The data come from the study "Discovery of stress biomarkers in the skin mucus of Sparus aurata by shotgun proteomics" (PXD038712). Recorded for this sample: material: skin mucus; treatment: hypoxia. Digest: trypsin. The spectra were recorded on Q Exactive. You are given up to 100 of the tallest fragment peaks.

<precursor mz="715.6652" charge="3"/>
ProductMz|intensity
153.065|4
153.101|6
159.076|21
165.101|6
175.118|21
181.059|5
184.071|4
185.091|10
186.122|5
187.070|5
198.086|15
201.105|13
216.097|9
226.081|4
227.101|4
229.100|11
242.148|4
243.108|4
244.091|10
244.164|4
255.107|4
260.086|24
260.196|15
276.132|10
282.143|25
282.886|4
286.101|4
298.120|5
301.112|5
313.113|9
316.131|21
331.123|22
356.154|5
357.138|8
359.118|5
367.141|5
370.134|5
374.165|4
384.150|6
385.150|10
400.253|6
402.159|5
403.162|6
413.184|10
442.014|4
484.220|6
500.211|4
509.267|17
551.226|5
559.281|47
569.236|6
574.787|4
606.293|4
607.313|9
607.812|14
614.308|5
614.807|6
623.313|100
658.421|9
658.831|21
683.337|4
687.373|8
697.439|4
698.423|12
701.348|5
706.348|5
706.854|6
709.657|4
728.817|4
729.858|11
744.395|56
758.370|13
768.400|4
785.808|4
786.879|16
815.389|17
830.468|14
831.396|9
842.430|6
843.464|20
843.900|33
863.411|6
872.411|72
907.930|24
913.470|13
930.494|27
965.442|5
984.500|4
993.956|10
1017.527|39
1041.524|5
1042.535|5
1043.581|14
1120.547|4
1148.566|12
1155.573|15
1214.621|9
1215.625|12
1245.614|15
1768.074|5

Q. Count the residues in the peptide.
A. Peptide length = 24 residues.

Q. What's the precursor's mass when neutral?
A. 2143.974 Da, where the mass equals 3 times (m/z − 1.00728).

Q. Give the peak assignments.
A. b2 159.076, b3-18 198.086, b3 216.097, internal AGGG 243.108, internal GDA 244.091, internal SGD 260.086, y2 260.196, internal GDAG 301.112, b4-18 313.113, b4 331.123, internal GEGD 359.118, a5 374.165, b5-18 384.150, b5 402.159, y5 658.421, y13^2 701.348, p-18^3 709.657, y14^2 729.858, y15^2 758.370, y16^2 786.879, y17^2 815.389, y7 830.468, y18^2 843.900, y19-18^2 863.411, y19^2 872.411, y20^2 907.930, y21^2 965.442, y22^2 993.956, y9 1043.581, y11 1215.625

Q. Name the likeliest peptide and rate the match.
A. ASGDAGGGGGGGEGDNVGDREIIK [99%]

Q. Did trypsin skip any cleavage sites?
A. Cleavage was missed after R20, for a total of 1.

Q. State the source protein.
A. Nardilysin convertase (NRDC, A0A671YTR9), residues 32 to 55.

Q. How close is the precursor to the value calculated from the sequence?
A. The calculated m/z comes out at 715.6649, for an error of +0.4 ppm.

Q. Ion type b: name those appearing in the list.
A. b2, b3, b4 and b5.